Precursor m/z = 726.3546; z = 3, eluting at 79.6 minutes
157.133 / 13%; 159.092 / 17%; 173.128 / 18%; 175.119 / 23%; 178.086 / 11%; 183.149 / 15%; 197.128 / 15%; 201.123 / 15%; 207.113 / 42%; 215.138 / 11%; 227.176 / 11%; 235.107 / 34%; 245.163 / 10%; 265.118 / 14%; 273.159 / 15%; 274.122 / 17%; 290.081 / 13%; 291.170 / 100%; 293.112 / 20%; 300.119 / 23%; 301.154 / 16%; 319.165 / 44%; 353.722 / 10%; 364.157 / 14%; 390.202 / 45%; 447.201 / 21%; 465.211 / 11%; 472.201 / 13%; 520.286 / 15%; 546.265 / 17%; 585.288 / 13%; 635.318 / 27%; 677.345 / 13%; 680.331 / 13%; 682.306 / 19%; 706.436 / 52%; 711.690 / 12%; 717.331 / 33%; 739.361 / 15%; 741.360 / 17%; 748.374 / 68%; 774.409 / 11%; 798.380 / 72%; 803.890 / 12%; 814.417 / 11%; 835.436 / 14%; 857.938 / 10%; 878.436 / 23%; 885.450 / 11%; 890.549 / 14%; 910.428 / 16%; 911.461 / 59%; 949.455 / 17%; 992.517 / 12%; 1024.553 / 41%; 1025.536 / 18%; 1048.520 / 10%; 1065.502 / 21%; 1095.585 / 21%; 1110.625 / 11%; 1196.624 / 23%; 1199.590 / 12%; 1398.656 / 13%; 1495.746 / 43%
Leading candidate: [Acetyl]-LYAYEPSDTALLYDNMKK (85%); or another sequence or form (15%)
PTMs: acetylation on the N-terminus
Molecular formula: C99H149N21O32S
Calculated monoisotopic mass: 2176.0398 Da
Precursor error: +1.0 ppm
Intensity explained: 56%
Protein match: Anterior gradient protein 2 homolog (Agr2, O88312)
Position in protein: 149-166
Order not fixed by the main ion series: L1-Y2, Y4-E5, P6-D8, N15-K18
Fragment assignments:
int(YA-CO): 207.11
int(LL): 227.18
int(YA): 235.11
int(YE-CO): 265.12
a2: 291.17
int(YE): 293.11
int(PSD): 300.12
b2-H2O: 301.15
b2: 319.17
b3: 390.20
int(PSDTA): 472.20
y4: 520.29
int(PSDTAL): 585.29
y5: 635.32
b5: 682.31
y13-H2O(2+): 739.36
y13(2+): 748.37
y6: 798.38
y14-H2O(2+): 803.89
y7: 911.46
y8: 1024.55
y9: 1095.59
y10: 1196.62
y13: 1495.75

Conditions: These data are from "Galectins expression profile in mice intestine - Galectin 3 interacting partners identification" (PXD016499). Sample origin: Mus musculus. The sample: strain: C57BL/6; material: jejunum enterocytes. For digestion, trypsin was used. For these spectra the fragmentation method was HCD.